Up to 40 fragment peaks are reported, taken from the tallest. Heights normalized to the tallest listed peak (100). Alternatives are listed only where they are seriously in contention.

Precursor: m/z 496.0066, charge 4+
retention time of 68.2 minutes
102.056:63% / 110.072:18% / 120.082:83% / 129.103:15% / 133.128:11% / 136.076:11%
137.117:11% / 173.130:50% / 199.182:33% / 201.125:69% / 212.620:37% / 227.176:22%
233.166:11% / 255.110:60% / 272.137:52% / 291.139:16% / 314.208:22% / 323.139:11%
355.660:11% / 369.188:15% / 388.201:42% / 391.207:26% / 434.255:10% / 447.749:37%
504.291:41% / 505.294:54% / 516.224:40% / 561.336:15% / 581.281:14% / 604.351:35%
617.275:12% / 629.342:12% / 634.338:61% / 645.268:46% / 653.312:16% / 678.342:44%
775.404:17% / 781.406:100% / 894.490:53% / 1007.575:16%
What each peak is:
y3: 434.255
y4: 505.294
y5: 634.338
y6: 781.406
y6^2: 391.207
y7: 894.490
y7^2: 447.749
y8: 1007.575
y8^2: 504.291
y10^2: 604.351
b2: 272.137
b3: 369.188
b4: 516.224
b5: 645.268
b5^2: 323.139
y1-H2O: 129.103
b2-NH3: 255.110
a5: 617.275
int(SL-CO): 173.130
int(LL-CO): 199.182
int(SL): 201.125
int(LL): 227.176
int(SLL): 314.208
imm. E: 102.056
imm. F: 120.082
Top candidate: DRPM(ox)EESLLLFEAMRK
Confidence: 0.99
Formula: C85H141N23O27S2
Calculated mass: 1979.9809 Da
Precursor mass error: +8.3 ppm
Matched intensity: 78%
Observed mass: 1979.997 Da

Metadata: Taxon: Homo sapiens. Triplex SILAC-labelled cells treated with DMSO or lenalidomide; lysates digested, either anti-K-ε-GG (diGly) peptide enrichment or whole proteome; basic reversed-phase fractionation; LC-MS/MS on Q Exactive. The digesting enzyme was trypsin. Ion dissociation was performed by HCD.